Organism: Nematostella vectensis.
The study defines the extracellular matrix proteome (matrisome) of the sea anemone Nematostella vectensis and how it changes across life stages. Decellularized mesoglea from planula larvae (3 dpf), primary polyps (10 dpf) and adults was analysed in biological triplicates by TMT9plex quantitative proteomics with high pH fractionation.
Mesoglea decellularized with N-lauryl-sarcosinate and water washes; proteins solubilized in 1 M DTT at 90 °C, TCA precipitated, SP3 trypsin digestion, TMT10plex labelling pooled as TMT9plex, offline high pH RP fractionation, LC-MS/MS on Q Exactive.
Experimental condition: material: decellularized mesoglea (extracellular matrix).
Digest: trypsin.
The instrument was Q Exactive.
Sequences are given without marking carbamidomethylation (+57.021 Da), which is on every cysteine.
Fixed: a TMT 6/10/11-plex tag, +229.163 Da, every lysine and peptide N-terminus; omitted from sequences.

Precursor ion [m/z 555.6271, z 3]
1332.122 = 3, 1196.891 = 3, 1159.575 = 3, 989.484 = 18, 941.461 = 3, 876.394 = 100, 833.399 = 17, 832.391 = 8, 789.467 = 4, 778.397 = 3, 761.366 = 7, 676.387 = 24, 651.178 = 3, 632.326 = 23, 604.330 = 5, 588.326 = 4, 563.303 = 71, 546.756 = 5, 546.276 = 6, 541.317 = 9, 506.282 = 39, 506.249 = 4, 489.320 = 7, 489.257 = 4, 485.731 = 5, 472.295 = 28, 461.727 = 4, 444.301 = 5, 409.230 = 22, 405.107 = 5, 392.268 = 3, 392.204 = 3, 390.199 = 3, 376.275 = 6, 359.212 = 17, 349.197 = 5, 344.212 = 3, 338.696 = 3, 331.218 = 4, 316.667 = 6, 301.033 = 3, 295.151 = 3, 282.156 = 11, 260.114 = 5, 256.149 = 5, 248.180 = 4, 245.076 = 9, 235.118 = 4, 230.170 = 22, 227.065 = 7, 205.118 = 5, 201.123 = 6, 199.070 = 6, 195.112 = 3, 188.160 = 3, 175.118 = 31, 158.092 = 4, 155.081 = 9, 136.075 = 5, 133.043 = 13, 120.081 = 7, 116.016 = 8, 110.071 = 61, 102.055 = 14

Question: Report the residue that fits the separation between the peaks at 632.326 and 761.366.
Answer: Taking the difference yields 129.040, in agreement with glutamate (E), residue mass 129.043.

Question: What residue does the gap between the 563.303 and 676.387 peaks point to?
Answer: For a gap of 113.084, the match is leucine or isoleucine (L/I), with residue mass 113.084.

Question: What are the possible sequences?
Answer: EICEDLLGPPHR
Estimated confidence: 99%
Other contenders: none

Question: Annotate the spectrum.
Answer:
mz,ion
102.06,imm(E)
110.07,imm(H)
133.04,imm(C(cam))
155.08,internal GP
158.09,y1-NH3
175.12,y1
195.11,internal PP
205.12,y3++
227.07,internal ED-H2O
230.17,intact tag
235.12,internal PH
245.08,internal ED
282.16,y5++
295.15,y2-NH3
331.22,a1
338.70,y6++
359.21,b1
392.20,y3-NH3
405.11,internal CED
409.23,y3
444.30,a2
472.30,b2
489.26,y4-NH3
506.28,y4
546.28,y5-NH3
563.30,y5
604.33,a3
632.33,b3
676.39,y6
761.37,b4
789.47,y7
876.39,b5
989.48,b6
1159.58,b8